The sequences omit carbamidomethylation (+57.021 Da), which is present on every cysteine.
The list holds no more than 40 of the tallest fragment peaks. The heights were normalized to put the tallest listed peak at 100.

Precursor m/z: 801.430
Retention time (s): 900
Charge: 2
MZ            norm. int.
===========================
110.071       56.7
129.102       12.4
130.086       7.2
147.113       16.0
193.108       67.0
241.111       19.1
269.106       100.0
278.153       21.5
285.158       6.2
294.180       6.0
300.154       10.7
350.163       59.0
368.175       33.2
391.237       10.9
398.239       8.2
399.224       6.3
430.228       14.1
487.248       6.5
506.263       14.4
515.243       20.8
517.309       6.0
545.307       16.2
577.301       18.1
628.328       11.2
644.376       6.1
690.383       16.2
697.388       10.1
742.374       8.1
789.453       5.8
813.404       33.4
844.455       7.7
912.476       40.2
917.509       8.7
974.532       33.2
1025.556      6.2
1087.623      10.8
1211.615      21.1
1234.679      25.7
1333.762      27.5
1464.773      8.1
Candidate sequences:
1. HMVFLGGAVLADIMK - 0.99
PTMs: none
Calculated monoisotopic mass: 1600.8469 Da
Explained intensity: 81%
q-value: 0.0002
Stretches of unproven order: H1-M2
Assigned peaks: y1 = 147.113, y2 = 278.153, y3 = 391.237, y4 = 506.263, y5 = 577.301, y6 = 690.383, y7 = 789.453, y9 = 917.509, y10 = 974.532, y11 = 1087.623, y12 = 1234.679, y13 = 1333.762, b2 = 269.106, b3 = 368.175, b4 = 515.243, b5 = 628.328, b7 = 742.374, b8 = 813.404, b9 = 912.476, b10 = 1025.556, b12 = 1211.615, y1-H2O = 129.102, y1-NH3 = 130.086, b3-H2O = 350.163, a2 = 241.111, a4 = 487.248, internal LAD = 300.154, internal VLAD = 399.224, immonium H = 110.071

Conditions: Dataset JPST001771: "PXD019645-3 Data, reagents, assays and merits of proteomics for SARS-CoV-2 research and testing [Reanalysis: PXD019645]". Sample details: material: cells. Peptides were produced with trypsin as the protease. The mass spectrometer used for acquisition was Orbitrap Fusion Lumos.